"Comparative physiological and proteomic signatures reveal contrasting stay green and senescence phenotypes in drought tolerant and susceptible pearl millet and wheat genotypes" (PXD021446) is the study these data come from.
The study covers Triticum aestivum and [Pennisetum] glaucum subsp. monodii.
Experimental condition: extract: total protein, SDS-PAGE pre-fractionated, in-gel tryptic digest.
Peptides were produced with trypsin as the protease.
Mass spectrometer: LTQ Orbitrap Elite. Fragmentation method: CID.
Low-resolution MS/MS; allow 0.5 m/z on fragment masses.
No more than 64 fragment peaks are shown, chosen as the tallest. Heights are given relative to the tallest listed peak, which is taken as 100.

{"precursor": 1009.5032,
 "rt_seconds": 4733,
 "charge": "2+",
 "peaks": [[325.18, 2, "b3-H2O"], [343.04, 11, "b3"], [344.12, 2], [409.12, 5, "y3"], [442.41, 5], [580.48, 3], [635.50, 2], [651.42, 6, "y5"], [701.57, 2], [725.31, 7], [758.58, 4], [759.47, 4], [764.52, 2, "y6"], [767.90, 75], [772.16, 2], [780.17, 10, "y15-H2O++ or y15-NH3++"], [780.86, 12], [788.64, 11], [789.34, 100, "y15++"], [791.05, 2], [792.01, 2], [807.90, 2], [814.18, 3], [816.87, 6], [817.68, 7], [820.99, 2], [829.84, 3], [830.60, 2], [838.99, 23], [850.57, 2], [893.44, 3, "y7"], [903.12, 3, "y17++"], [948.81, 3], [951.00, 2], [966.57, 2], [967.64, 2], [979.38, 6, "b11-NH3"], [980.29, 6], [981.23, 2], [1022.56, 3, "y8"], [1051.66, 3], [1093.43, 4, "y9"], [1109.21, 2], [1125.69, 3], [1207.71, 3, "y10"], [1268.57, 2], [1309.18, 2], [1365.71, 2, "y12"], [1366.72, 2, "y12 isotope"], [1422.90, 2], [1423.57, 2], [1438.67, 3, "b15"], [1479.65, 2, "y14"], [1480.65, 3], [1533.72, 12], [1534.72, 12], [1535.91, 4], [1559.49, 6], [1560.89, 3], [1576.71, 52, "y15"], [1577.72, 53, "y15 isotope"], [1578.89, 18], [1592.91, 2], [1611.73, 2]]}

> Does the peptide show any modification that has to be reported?
Yes. Modification(s): carbamylation on K16.

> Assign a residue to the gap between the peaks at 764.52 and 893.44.
Peak-to-peak difference 128.92; matches glutamate (E), residue mass 129.04.

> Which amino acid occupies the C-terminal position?
R, that is, arginine.

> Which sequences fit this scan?
1) NVEVPGGGTNAEELAK[+43.0058]YAR - 0.90

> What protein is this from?
Patatin (CFC21_074899, A0A9R1HPC0, Triticum aestivum), residues 362 to 380 (shared; other genes: 1).